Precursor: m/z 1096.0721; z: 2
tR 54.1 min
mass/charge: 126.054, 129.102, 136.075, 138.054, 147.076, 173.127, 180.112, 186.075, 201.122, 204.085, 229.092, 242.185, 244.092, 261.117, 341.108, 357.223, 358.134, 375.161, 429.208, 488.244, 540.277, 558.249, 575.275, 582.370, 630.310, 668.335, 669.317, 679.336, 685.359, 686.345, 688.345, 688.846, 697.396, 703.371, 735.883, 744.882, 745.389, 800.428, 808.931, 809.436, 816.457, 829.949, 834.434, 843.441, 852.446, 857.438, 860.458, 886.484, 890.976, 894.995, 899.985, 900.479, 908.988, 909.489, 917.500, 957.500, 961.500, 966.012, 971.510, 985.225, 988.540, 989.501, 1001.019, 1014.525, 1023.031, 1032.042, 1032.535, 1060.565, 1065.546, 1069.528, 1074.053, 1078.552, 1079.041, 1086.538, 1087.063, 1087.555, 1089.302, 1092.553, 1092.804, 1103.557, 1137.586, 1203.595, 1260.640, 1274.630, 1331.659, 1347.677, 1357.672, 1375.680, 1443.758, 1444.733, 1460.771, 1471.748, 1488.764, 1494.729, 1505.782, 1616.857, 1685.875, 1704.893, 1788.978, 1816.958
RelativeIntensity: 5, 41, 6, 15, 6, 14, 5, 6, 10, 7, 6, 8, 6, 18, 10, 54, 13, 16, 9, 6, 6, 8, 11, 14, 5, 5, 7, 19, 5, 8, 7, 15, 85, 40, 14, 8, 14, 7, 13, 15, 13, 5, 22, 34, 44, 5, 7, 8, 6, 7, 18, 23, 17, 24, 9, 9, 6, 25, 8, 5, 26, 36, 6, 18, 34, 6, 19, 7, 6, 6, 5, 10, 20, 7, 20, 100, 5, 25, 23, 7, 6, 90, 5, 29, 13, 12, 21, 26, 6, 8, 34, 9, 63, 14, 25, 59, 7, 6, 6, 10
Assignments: 136.075 = immonium Y, 147.076 = y1, 173.127 = a2, 201.122 = b2, 229.092 = int NN, 242.185 = int LK, 244.092 = y2-17, 261.117 = y2, 357.223 = b3, 358.134 = y3-17, 375.161 = y3, 429.208 = int SLNN, 488.244 = y4, 558.249 = y5-17, 575.275 = y5, 582.370 = b5, 679.336 = b12-18^2, 685.359 = y6-18, 686.345 = y6-17, 688.345 = b12^2, 697.396 = b6, 703.371 = y6, 735.883 = b13-18^2, 744.882 = b13^2, 745.389 = b13^2 13C, 808.931 = b14^2, 809.436 = b14^2 13C, 816.457 = y7, 852.446 = b15^2, 860.458 = b7, 899.985 = b16-18^2, 900.479 = y8-17, 908.988 = b16^2, 909.489 = b16^2 13C, 917.500 = y8, 957.500 = b17-17^2, 961.500 = a8, 966.012 = b17^2, 971.510 = y9-17, 988.540 = y9, 989.501 = b8, 1014.525 = b18-17^2, 1023.031 = b18^2, 1086.538 = y10-17, 1087.063 = precursor-18^2, 1087.555 = precursor-17^2, 1103.557 = y10, 1203.595 = b10, 1274.630 = b11, 1347.677 = a12, 1357.672 = b12-18, 1375.680 = b12, 1460.771 = a13, 1471.748 = b13-17, 1488.764 = b13, 1494.729 = y13, 1616.857 = b14, 1685.875 = b15-18, 1788.978 = a16, 1816.958 = b16
Candidates:
* SLRPKDYEVDATLKSLNNQ - 0.99
Chemical formula: C94H155N27O33 | Calculated monoisotopic mass: 2190.1281 Da | Precursor mass error: +0.7 ppm | Intensity explained: 74% | Cleavages seen: 16 of 18 | Protein match: Collagen alpha-2(I) chain (COL1A2, P08123) | Stretches of unproven order: S1-L2, P4-K5

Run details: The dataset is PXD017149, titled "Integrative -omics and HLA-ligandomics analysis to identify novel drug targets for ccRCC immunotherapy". The origin of the sample is Homo sapiens. Sample conditions: material: tumor tissue; clinical group: clear cell renal cell carcinoma; extract: HLA class II peptides (Tü39 and L243 immunoprecipitation). Data were acquired on peptides that had not been treated with a protease. Instrument and fragmentation method: LTQ Orbitrap, HCD.